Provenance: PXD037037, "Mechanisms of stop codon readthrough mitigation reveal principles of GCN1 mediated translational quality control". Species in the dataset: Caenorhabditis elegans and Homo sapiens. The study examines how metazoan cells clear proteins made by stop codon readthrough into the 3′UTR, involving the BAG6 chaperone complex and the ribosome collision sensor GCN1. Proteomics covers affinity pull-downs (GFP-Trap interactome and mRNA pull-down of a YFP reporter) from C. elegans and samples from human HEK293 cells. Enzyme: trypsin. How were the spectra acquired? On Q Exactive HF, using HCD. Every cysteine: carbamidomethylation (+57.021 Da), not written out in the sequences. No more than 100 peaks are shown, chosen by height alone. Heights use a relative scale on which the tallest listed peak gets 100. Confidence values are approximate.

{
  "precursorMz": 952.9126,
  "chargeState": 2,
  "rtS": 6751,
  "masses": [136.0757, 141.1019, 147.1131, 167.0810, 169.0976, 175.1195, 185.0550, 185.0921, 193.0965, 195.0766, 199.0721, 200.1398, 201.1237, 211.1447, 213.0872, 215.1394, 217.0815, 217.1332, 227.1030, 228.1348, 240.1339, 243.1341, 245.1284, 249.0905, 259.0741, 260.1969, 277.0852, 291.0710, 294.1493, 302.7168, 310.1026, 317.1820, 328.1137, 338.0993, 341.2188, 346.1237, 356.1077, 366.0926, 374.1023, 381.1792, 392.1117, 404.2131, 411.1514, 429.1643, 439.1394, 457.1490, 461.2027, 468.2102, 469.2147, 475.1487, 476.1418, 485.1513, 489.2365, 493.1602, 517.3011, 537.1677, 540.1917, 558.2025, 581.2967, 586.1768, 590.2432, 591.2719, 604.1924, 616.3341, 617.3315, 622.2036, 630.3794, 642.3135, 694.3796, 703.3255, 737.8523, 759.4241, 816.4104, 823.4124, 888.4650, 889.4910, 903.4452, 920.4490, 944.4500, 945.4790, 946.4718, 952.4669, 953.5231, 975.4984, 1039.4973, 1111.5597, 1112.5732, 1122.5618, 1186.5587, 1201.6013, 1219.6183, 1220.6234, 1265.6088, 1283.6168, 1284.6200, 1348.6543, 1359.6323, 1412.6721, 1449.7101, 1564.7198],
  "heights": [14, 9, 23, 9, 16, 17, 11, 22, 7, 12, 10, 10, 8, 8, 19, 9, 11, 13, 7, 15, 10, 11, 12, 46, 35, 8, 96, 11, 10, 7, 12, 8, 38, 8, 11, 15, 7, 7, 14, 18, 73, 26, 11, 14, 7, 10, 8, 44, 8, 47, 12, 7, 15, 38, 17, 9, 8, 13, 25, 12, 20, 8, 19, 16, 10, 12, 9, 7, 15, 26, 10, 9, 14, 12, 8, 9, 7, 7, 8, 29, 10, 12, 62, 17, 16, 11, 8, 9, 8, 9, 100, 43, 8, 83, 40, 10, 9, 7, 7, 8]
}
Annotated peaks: 147.11 y1 | 294.15 y2 | 381.18 y3 | 468.21 y4 | 581.30 y5 | 694.38 y6 | 1039.50 y9 | 1186.56 y10 | 1283.62 y11 | 642.31 y11^2 | 1412.67 y12 | 277.09 b2 | 392.11 b3 | 493.16 b4 | 622.20 b5 | 317.18 y3-64 | 404.21 y4-64 | 517.30 y5-64 | 630.38 y6-64 | 759.42 y7-64 | 888.47 y8-64 | 975.50 y9-64 | 1122.56 y10-64 | 1219.62 y11-64 | 1265.61 y11-18 | 1348.65 y12-64 | 1449.71 y13-64 | 213.09 b2-64 | 259.07 b2-18 | 328.11 b3-64 | 374.10 b3-18 | 429.16 b4-64 | 475.15 b4-18 | 558.20 b5-64 | 604.19 b5-18 | 249.09 a2 | 199.07 int DT-18 | 201.12 int LS | 215.14 int EL-28 | 217.08 int DT | 217.13 int PF-28 | 227.10 int EP | 243.13 int EL | 245.13 int PF | 346.12 int EDT | 461.20 int EPFS | 590.24 int PFSEE | 703.33 int PFSEEL | 469.21 y4 M+1 | 1220.62 y11-64 M+1 | 1284.62 y11 M+1
Peptide matches:
1. M(+15.99)EDTEPFSEELLSSM(+15.99)K (prob. 0.99)
PTMs: oxidation on M1 and oxidation on M15 | Molecular formula: C79H125N17O33S2 | Precursor mass error: +2.1 ppm | Share of listed intensity explained: 67% | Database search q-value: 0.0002 | Protein: Guanine nucleotide-binding protein G(o) subunit alpha (goa-1, P51875) | Precursor neutral mass: 1903.811 Da